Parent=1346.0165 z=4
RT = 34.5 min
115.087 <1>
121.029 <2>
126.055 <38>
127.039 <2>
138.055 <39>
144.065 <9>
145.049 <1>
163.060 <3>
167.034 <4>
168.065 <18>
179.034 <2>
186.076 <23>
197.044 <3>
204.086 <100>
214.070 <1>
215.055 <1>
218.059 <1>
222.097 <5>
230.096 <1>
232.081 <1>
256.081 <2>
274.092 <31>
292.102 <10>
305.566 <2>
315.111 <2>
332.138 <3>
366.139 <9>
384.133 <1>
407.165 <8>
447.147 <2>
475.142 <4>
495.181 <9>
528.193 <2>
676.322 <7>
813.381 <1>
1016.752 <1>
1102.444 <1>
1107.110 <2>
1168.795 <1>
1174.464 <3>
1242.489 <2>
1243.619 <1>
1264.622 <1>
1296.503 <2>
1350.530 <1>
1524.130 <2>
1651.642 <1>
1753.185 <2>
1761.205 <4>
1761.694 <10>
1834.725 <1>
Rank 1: none found

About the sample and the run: The biological source of the sample is Mus musculus. Conditions of this sample: treatment: pulsed SILAC heavy lysine diet. Digested with trypsin. Fragmentation was done with HCD.